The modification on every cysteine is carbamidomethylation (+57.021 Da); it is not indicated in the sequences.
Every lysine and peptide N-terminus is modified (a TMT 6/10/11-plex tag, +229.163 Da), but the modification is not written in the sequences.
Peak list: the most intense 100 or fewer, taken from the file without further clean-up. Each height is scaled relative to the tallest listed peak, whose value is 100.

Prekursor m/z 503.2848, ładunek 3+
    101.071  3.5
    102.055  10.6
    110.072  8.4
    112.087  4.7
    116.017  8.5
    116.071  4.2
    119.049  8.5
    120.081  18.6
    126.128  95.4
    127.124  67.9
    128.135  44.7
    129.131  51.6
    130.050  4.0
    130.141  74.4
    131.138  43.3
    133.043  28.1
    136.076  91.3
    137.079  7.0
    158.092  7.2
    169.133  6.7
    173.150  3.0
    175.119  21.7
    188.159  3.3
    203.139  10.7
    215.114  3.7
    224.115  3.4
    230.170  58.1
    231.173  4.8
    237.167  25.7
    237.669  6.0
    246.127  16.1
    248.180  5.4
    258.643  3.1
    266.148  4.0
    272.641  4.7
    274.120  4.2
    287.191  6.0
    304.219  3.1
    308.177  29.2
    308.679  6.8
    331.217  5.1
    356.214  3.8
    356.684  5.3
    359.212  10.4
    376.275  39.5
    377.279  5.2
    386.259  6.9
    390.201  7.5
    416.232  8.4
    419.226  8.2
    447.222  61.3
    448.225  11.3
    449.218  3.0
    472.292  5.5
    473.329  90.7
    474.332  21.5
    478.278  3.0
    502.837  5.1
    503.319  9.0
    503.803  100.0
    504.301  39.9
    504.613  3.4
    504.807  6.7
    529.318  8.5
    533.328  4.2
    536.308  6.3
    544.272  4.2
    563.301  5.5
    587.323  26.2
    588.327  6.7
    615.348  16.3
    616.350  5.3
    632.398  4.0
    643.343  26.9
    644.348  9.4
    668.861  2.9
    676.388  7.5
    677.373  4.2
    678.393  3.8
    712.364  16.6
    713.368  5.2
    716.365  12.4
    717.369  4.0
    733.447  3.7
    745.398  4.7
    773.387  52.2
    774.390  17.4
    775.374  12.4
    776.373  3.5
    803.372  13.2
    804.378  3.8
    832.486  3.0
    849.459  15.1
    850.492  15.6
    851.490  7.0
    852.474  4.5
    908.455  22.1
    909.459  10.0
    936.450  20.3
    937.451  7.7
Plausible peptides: {"ELDEGYVPK": 0.99}
Modifications: only the fixed ones
Molecular formula: C63[13C]8H112N12[15N]2O21
Calculated mass: 1506.8336 Da
Mass error: -0.7 ppm
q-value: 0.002
From protein: Albumin (ALB, P35747)
Residues: 515-523
Taxon: Equus caballus
Observed mass: 1506.833 Da
Residues the ladder does not order: none
Labelled peaks:
  102.055 E immonium
  126.128 tag reporter
  127.124 tag reporter
  128.135 tag reporter
  129.131 tag reporter
  130.141 tag reporter
  131.138 tag reporter
  136.076 Y immonium
  137.079 Y immonium iso1
  230.170 tag ion
  231.173 tag ion iso1
  237.167 y2 2+
  237.669 y2 2+ iso1
  331.217 a1
  359.212 b1
  376.275 y1
  377.279 y1 iso1
  472.292 b2
  473.329 y2
  474.332 y2 iso1
  587.323 b3
  588.327 b3 iso1
  716.365 b4
  717.369 b4 iso1
  773.387 b5
  774.390 b5 iso1
  908.455 a6
  909.459 a6 iso1
  936.450 b6
  937.451 b6 iso1

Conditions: Species of origin: Equus caballus. Saliva collected by Salivette; acetone precipitation, DTT reduction, iodoacetamide alkylation, trypsin digestion, TMT 6-plex labelling with pooled internal standard; nano-LC (UltiMate 3000 RSLCnano) with Q Exactive Plus MS/MS. Sample conditions: material: saliva; mixed conditions: acute abdominal disease and healthy horses with pooled internal standard. Digestion protease: trypsin. The peptides were measured on Q Exactive Plus.